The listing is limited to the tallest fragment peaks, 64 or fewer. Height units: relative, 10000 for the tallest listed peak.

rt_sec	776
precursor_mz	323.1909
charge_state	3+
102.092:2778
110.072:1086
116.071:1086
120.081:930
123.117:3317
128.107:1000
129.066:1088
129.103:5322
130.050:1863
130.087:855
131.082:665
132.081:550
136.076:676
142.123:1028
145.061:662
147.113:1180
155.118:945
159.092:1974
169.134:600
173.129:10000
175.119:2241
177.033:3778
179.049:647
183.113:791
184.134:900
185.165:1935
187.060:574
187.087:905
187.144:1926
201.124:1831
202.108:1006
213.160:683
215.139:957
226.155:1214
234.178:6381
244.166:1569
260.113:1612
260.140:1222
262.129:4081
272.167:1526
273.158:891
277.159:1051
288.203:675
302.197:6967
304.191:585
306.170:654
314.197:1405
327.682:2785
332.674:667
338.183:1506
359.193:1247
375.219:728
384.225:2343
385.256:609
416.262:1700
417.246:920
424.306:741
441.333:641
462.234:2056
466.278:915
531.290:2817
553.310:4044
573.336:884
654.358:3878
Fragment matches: {"imm Y": 136.076, "a2+": 173.129, "y1+": 175.119, "b2-H2O+": 183.113, "b2+": 201.124, "y4++": 277.159, "y5++": 327.682, "y2+": 338.183, "y6-H2O++": 375.219, "y6++": 384.225, "y3+": 466.278, "y4+": 553.310, "y5+": 654.358}
Leading candidate: TVLTSKYR
Confidence: very high
Modified residues: none; Elemental formula: C43H74N12O13; Calculated mass: 966.5498 Da; Matched intensity: 29%; Order not fixed by the main ion series: T1-V2

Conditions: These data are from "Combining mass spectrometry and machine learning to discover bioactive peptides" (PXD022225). Sample from Mus musculus. Recorded for this sample: material: liver; strain: C57BL/KS; genotype: Lepr db/+; health: lean control; time: age 15 weeks. These peptides were analyzed without prior protease digestion. The spectra were recorded with HCD fragmentation.